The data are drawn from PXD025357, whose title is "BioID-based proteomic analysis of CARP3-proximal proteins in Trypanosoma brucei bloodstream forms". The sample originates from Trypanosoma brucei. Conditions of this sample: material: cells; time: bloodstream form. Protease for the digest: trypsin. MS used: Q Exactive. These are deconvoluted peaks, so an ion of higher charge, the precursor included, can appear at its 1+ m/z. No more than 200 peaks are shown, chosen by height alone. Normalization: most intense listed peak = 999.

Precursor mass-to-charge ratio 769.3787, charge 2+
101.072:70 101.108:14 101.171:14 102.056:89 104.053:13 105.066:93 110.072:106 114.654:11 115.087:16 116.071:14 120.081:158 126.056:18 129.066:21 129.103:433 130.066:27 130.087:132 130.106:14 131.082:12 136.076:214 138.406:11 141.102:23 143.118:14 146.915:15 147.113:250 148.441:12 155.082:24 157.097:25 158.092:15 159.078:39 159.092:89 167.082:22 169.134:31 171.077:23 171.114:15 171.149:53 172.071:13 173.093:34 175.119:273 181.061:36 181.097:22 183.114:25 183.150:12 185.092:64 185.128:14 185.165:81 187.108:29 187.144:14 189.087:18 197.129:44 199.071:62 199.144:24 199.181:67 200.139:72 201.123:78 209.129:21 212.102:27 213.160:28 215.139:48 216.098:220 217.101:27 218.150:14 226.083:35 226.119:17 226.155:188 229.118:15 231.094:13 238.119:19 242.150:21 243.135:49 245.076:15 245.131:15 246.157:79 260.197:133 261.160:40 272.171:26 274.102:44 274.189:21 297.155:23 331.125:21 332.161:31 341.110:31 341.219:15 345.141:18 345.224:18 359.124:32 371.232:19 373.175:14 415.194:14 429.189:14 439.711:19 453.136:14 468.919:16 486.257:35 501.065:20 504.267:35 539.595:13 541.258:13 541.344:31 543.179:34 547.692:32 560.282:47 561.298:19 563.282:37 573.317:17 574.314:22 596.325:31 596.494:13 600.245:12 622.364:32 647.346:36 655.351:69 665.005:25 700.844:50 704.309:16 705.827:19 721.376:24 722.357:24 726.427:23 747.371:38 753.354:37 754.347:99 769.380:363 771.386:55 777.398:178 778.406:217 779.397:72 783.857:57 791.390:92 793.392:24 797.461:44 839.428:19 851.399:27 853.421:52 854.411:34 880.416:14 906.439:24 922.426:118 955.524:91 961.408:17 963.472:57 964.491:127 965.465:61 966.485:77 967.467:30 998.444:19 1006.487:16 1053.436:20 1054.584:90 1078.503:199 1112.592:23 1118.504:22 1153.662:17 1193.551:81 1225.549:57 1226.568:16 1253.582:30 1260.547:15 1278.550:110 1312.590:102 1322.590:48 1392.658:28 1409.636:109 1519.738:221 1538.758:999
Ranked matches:
1. KPSFTADTWDEIK (confidence 99%)
Modified residues: none; Chemical formula: C70H104N16O23; Calculated monoisotopic mass: 1536.7460 Da; Mass error: -2.1 ppm; Intensity explained: 29%; Bond coverage: 9 of 12; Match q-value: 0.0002; Source protein: Cation/H+ exchanger transmembrane domain-containing protein (Tb11.03.0300, Q387G6); Residues: 265-277; Measured neutral mass: 1536.743 Da; Order taken from the database: A6-D7, T8-W9, D10-E11
Peaks accounted for: 101.108 a1+; 102.056 immonium E; 120.081 immonium F; 129.103 y1-H2O+; 130.087 y1-NH3+; 130.106 y1-H2O+ iso1; 147.113 y1+; 159.092 immonium W; 209.129 b2-NH3+; 226.155 b2+; 260.197 y2+; 332.161 internal PSF; 371.232 y3-H2O+; 486.257 y4-H2O+; 504.267 y4+; 561.298 b5+; 747.371 b7+; 769.380 prec++; 791.390 y6+; 1078.503 y9+; 1225.549 y10+; 1260.547 b11-H2O+; 1278.550 b11+; 1312.590 y11+; 1392.658 y12-NH3+; 1409.636 y12+